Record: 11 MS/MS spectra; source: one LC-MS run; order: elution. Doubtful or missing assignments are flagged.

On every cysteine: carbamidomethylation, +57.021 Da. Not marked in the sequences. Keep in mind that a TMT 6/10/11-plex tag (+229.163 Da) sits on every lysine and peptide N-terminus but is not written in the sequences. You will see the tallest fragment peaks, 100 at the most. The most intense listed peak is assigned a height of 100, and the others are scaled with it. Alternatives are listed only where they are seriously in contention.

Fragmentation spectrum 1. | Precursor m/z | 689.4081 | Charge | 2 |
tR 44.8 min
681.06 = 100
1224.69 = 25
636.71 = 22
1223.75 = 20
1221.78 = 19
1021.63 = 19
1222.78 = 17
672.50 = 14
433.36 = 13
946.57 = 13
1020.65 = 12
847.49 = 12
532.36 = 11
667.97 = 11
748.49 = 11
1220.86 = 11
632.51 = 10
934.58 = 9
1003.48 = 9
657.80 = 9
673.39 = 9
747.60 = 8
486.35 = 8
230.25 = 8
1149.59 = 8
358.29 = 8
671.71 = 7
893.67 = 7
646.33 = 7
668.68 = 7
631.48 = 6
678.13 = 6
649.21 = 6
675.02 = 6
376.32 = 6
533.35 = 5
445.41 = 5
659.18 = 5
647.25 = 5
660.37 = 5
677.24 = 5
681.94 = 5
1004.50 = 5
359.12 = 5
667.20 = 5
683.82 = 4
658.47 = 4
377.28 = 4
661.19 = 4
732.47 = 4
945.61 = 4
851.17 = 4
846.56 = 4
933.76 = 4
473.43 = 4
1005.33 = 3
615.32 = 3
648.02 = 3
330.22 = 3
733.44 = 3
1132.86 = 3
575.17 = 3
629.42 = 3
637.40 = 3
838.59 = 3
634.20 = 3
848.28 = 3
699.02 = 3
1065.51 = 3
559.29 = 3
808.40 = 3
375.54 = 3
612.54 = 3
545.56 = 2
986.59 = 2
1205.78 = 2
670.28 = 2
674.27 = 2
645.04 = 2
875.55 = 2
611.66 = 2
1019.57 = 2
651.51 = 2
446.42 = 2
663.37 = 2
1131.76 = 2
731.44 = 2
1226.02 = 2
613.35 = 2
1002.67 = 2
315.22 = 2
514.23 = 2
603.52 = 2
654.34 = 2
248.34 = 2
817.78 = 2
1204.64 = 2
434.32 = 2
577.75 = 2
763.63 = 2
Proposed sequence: QSSVTNVGK, probability 99%
Interpreted peaks:
y2: 433.36
y8: 1020.65
b3 or y3: 532.36
y5: 747.60
b4: 631.48
y1: 376.32
b2: 445.41
b5: 732.47
b7: 945.61
a1: 330.22
y4-NH3: 629.42
y2 iso1: 434.32

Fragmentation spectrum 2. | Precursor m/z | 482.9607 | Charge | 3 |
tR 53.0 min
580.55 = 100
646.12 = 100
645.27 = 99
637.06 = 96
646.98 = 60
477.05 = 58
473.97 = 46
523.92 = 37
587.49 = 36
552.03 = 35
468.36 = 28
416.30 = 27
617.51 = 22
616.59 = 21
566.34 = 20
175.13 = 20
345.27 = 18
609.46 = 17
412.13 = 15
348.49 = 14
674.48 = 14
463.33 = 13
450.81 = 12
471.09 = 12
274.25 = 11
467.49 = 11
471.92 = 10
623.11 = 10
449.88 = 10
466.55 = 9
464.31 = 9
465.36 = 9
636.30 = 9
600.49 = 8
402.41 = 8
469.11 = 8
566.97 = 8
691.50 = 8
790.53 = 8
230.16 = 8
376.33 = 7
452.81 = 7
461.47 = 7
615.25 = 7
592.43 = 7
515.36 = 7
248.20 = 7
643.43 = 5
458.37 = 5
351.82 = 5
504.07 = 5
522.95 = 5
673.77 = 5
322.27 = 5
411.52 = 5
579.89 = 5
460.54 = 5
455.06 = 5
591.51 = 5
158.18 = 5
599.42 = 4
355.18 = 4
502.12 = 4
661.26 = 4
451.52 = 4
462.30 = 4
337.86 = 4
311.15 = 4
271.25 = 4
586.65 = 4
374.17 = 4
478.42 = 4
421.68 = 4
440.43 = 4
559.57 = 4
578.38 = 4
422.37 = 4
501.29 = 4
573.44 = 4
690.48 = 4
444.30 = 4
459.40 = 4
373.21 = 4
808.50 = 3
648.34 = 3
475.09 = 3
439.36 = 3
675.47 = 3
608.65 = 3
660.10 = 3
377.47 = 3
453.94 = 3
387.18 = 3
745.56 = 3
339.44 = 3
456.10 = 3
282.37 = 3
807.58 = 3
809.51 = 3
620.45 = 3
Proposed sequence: DKETGGILR, probability 99%
Interpreted peaks:
b7 2+: 580.55
b8 2+: 637.06
p-H2O 3+: 477.05
b6 2+: 523.92
y8 2+: 552.03
b3 2+: 416.30
y6: 616.59
y1: 175.13
b1: 345.27
a2: 674.48
y4: 458.37
y7: 745.56

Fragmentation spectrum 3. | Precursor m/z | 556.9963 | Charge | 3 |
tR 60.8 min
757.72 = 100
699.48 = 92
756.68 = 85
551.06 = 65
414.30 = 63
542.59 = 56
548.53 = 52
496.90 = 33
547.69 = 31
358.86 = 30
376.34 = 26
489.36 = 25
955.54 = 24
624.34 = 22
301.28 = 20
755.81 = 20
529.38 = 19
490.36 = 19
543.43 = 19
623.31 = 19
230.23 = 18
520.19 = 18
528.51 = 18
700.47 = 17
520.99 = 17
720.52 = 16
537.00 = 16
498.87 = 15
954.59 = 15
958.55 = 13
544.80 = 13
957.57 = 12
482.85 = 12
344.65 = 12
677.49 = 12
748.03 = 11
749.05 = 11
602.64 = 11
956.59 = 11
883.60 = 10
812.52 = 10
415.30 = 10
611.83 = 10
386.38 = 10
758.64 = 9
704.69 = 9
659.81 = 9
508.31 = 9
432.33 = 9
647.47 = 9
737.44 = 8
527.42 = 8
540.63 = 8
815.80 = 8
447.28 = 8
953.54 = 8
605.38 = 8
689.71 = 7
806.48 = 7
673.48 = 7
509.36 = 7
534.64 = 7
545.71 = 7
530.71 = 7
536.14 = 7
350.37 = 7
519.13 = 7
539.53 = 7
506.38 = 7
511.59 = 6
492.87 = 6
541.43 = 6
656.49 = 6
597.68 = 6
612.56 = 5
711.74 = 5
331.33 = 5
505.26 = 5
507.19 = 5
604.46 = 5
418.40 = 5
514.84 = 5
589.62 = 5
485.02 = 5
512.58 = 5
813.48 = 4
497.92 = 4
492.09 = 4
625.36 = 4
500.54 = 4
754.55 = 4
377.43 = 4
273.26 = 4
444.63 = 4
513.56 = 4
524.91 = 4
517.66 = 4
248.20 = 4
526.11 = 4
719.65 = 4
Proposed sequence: KEFEETAK, probability 99%
Interpreted peaks:
b2-NH3: 699.48
p-H2O 3+: 551.06
y3: 548.53
b4 2+: 496.90
b2 2+: 358.86
y1: 376.34
b2-NH3 iso1: 700.47
y4: 677.49
b6 2+: 611.83
b3 2+: 432.33
b7 2+: 647.47
y2: 447.28
y6: 953.54
y5: 806.48
y1 iso1: 377.43

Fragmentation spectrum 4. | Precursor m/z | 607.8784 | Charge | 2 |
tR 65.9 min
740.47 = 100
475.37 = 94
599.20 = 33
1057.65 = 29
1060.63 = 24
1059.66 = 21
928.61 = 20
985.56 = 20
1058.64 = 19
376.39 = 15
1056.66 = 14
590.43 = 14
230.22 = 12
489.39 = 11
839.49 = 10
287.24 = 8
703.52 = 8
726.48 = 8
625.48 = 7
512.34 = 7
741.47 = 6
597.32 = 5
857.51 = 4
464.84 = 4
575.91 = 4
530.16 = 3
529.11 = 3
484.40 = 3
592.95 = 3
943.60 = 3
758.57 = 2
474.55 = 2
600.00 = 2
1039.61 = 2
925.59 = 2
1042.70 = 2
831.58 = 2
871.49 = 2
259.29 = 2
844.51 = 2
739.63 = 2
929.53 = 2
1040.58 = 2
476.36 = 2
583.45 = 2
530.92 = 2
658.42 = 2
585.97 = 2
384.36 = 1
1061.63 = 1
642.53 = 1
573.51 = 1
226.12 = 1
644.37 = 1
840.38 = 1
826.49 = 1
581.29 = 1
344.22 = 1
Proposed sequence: GPQIDVK, probability 50%; else GPQLDVK, probability 50%
The I/L forms fit the peaks equally well.
Interpreted peaks under the best match:
b5: 740.47
y2: 475.37
p-H2O 2+: 599.20
y6: 928.61
y1: 376.39
y3: 590.43
b6: 839.49
b1: 287.24
y4: 703.52
b4: 625.48
b3: 512.34
b5 iso1: 741.47
y6 2+: 464.84
a3: 484.40
y5: 831.58
a1: 259.29
y6 iso1: 929.53
y2 iso1: 476.36
b6 iso1: 840.38

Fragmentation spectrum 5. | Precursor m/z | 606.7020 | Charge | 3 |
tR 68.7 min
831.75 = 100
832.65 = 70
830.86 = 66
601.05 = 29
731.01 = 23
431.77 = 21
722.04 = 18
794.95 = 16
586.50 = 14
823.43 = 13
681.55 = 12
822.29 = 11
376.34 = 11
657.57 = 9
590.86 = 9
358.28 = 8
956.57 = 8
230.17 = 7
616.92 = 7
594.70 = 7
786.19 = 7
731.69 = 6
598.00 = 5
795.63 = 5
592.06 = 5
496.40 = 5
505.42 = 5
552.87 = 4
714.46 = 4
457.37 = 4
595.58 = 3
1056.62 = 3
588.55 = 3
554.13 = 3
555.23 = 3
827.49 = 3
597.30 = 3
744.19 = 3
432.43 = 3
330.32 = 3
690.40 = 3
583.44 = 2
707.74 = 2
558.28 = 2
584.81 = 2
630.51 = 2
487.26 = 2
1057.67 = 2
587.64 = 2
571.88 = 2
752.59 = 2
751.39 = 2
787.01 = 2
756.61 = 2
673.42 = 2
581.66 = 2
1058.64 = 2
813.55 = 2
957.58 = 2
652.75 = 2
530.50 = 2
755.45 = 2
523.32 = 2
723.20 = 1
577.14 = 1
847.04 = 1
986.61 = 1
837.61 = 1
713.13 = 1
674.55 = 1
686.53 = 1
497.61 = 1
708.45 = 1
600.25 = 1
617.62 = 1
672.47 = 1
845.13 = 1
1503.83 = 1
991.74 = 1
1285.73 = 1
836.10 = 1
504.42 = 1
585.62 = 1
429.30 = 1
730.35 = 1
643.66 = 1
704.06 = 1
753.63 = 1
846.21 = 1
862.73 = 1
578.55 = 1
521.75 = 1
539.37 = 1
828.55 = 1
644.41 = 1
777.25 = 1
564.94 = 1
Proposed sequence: QVEQLEKEK, probability 99%
Interpreted peaks:
p-H2O 3+: 601.05
y8 2+: 731.01
y3 2+: 431.77
b8 2+ or y8-H2O 2+: 722.04
b3: 586.50
y7 2+: 681.55
y1: 376.34
b7 2+: 657.57
b6: 956.57
y6 2+: 616.92
y4 2+: 496.40
y2: 505.42
y5 2+: 552.87
b4: 714.46
b2: 457.37
b5: 827.49
a1: 330.32
a3: 558.28
b3 iso1: 587.64
b6 iso1: 957.58
b5 iso1: 828.55

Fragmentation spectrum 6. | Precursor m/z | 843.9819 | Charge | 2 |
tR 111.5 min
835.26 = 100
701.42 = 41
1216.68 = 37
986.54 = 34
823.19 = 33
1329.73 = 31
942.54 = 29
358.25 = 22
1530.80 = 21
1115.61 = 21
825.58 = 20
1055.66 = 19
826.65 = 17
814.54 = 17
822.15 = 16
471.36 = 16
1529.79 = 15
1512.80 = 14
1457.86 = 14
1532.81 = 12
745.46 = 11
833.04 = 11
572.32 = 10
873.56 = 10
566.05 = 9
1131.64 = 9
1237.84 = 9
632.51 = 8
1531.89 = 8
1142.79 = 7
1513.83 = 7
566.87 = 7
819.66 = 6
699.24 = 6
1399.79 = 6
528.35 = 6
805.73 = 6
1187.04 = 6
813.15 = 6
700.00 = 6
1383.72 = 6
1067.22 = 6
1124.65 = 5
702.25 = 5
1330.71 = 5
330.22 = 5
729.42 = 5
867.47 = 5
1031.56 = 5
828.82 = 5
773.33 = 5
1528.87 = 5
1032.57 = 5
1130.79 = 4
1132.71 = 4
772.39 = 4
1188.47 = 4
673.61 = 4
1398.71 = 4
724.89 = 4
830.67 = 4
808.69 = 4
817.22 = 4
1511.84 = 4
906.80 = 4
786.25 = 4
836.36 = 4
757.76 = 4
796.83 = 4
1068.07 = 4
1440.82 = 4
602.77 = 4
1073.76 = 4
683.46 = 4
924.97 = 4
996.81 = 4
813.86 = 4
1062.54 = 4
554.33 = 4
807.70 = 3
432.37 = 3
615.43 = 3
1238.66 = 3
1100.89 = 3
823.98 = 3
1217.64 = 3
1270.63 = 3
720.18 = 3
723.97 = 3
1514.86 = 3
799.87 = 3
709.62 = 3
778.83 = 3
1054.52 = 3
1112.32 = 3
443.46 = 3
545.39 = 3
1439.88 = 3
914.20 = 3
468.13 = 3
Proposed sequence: QLTELQLSLQER, probability 99%
Interpreted peaks:
p-H2O 2+: 835.26
b4: 701.42
y10: 1216.68
y8: 986.54
y11: 1329.73
b6: 942.54
b1: 358.25
y9: 1115.61
b7: 1055.66
b5: 814.54
b2: 471.36
b11: 1512.80
y6: 745.46
b3: 572.32
y7: 873.56
b9-H2O: 1237.84
y5: 632.51
b8: 1142.79
b11 iso1: 1513.83
b8-H2O: 1124.65
b4 iso1: 702.25
y11 iso1: 1330.71
a1: 330.22
b4-H2O: 683.46
b3-H2O: 554.33
y3: 432.37
y10 iso1: 1217.64
y4: 545.39

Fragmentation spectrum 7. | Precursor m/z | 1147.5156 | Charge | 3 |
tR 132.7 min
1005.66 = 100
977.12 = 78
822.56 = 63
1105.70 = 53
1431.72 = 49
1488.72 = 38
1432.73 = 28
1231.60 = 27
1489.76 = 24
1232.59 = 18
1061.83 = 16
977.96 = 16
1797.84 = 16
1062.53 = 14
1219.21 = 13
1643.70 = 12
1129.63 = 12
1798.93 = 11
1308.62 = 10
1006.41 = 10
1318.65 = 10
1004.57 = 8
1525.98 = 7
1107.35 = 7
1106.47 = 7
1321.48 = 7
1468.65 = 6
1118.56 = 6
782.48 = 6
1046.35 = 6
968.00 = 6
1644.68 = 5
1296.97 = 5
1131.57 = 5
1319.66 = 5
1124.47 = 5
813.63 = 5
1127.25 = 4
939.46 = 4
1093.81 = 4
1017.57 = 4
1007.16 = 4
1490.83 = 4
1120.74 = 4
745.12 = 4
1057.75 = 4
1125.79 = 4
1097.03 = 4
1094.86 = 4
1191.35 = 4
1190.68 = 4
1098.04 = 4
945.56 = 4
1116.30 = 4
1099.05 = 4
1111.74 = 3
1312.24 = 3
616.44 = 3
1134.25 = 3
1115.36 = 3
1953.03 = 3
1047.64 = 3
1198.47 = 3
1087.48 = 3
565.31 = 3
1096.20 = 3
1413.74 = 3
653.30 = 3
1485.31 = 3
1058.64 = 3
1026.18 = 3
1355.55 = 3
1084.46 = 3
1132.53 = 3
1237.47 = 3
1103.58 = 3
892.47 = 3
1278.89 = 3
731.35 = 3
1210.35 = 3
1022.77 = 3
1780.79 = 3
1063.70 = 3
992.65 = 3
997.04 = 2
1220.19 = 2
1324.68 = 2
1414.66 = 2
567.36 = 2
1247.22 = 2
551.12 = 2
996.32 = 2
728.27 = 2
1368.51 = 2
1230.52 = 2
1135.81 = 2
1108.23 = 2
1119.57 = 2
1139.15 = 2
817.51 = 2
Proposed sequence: GWSGNSWGGISLGPPDPGPCGETYEDFDTR, probability 99%
Interpreted peaks:
y18 2+: 1005.66
y17 2+: 977.12
y14 2+: 822.56
y20 2+: 1105.70
b12: 1431.72
b13: 1488.72
b12 iso1: 1432.73
b10: 1231.60
y19 2+: 1061.83
b16: 1797.84
y23 2+: 1219.21
y14: 1643.70
b16 iso1: 1798.93
b11: 1318.65
b7: 1004.57
b9: 1118.56
y6: 782.48
y8: 1046.35
y14 iso1: 1644.68
b11 iso1: 1319.66
y22 2+: 1190.68
y7: 945.56
y24 2+: 1312.24
b12-H2O: 1413.74
y5: 653.30
b5: 731.35
b9 iso1: 1119.57

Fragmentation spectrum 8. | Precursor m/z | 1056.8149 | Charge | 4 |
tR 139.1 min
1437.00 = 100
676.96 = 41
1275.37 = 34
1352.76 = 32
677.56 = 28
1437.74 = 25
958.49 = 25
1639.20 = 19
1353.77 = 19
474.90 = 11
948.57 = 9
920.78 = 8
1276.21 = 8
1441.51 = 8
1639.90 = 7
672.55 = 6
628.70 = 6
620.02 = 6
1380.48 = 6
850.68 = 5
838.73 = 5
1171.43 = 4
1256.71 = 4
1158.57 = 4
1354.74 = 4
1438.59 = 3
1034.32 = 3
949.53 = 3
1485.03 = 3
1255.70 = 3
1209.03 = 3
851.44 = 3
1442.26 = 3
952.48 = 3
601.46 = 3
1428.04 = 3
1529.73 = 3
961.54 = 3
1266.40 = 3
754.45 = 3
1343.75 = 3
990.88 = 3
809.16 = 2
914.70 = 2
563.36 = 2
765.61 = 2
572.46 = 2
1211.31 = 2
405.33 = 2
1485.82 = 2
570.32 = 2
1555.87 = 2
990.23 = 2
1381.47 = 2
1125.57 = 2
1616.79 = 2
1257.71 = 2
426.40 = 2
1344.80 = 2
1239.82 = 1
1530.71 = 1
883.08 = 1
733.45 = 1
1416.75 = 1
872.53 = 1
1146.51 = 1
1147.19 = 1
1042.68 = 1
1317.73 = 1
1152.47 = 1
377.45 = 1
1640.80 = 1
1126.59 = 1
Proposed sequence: LEVSVDGLTLSPDPEERPGAEGAPLLPPPLPPPSPPGSGR, probability 90%
Interpreted peaks:
b26 2+: 1437.00
y14 2+: 676.96
b23 2+: 1275.37
y14: 1352.76
y20-NH3 2+ or y20-H2O 2+: 958.49
b30 2+: 1639.20
y14 iso1: 1353.77
y10 2+: 474.90
y10: 948.57
y29 2+: 1441.51
b25 2+: 1380.48
y17 2+: 838.73
b10: 1256.71
y12: 1158.57
b17 2+: 1034.32
y10 iso1: 949.53
y30 2+: 1485.03
y13: 1255.70
y8: 754.45
b11: 1343.75
b10 iso1: 1257.71
b11 iso1: 1344.80

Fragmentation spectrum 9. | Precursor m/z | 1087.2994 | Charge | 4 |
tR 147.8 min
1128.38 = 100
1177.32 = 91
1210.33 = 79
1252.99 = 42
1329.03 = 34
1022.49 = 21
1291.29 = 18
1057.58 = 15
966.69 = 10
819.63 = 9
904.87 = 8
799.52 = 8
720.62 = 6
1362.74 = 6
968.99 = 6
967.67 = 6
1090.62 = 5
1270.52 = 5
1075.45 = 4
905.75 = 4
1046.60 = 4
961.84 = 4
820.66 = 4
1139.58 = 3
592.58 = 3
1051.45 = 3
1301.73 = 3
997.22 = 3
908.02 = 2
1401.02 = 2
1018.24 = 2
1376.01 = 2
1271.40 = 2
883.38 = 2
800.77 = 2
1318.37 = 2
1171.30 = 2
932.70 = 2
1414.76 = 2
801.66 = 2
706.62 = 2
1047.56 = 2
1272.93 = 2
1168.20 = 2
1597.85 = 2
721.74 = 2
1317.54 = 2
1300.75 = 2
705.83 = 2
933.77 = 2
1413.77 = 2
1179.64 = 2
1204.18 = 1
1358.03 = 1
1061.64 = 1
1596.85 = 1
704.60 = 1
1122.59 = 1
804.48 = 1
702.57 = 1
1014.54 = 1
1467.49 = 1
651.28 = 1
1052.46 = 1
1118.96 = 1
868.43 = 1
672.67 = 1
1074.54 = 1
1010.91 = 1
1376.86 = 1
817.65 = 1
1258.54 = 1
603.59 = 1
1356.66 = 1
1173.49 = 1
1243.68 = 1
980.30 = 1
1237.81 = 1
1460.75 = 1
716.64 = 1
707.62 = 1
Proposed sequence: RVLPCIPSEEWPNPPTLQEAGLSHTEVLFVQDLTDE, probability 90%
Interpreted peaks:
y8: 966.69
y7: 819.63
b13 2+: 904.87
y6: 720.62
b6: 968.99
y8 iso1: 967.67
y23 2+: 1270.52
y7 iso1: 820.66
y5: 592.58
y25 2+: 1376.01
y24-H2O 2+: 1318.37
y6 iso1: 721.74

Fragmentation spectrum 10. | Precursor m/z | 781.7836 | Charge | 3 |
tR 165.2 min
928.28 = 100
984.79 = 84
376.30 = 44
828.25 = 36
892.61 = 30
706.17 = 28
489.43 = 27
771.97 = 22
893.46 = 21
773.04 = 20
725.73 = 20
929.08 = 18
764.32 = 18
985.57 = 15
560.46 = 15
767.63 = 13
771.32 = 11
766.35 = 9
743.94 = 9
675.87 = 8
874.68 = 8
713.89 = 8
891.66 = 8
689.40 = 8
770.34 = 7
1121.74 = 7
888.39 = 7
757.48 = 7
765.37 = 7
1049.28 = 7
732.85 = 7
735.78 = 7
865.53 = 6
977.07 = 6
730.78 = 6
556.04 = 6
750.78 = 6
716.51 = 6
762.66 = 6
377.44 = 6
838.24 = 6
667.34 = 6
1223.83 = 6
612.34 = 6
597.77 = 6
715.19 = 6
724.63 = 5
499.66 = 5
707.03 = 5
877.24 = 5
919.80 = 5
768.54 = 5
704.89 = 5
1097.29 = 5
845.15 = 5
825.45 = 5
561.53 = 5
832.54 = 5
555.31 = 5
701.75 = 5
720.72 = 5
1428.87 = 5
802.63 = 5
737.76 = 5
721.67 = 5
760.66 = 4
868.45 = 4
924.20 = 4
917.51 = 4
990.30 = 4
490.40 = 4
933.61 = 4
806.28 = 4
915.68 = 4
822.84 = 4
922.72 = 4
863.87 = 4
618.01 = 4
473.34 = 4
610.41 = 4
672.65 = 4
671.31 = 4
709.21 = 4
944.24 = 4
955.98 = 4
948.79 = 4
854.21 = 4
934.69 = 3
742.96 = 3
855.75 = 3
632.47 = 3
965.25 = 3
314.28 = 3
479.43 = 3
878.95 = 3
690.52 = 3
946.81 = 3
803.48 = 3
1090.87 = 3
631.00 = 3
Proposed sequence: VFGSFAENLSFLLEALK, probability 90%
Interpreted peaks:
b15 2+: 928.28
b16 2+: 984.79
y1: 376.30
b13 2+: 828.25
b14 2+: 892.61
b11-H2O 2+: 706.17
y2: 489.43
y3: 560.46
b5: 767.63
b12 2+: 771.32
y1 iso1: 377.44
b5 iso1: 768.54
y3 iso1: 561.53
b11: 1428.87
y5: 802.63
y2 iso1: 490.40
y6: 915.68

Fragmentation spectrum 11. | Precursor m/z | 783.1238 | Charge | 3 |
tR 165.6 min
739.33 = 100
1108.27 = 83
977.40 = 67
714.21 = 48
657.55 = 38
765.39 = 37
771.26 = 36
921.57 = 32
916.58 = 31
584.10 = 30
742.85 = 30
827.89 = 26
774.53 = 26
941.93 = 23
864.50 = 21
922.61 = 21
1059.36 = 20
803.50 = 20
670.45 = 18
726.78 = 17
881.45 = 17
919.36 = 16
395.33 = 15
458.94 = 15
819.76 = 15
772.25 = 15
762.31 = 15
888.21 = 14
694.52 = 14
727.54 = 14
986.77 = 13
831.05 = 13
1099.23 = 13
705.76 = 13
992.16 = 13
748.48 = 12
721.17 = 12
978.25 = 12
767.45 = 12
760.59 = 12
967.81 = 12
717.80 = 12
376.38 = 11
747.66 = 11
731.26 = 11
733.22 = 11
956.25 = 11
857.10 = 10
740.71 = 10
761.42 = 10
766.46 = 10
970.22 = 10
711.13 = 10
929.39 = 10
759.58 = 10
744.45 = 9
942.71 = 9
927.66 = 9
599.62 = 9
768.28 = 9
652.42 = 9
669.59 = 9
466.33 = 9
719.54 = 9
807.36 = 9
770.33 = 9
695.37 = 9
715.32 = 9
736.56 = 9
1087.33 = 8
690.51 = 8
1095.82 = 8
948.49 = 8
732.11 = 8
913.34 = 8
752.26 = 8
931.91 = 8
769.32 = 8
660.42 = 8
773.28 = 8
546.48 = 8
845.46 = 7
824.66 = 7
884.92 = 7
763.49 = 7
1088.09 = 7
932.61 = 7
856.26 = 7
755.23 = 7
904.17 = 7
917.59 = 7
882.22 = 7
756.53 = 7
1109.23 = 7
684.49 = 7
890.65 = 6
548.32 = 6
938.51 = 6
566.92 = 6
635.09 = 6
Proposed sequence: LLVVDQVVAFLGGLDLAYGR, probability 90%
Interpreted peaks:
b17 2+: 977.40
b11 2+: 714.21
b10 2+: 657.55
b13 2+: 771.26
y9: 921.57
b9 2+: 584.10
b16 2+: 941.93
y8: 864.50
y9 iso1: 922.61
y3: 395.33
y6: 694.52
y4: 466.33
y7: 807.36
b19 2+: 1087.33
b8: 1095.82
b16-H2O 2+: 932.61

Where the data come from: The sample under study is from Homo sapiens. The proteins were cleaved with trypsin. The instrument was Orbitrap Fusion Lumos, and the fragmentation method was CID. Low-resolution MS/MS; allow 0.5 m/z on fragment masses.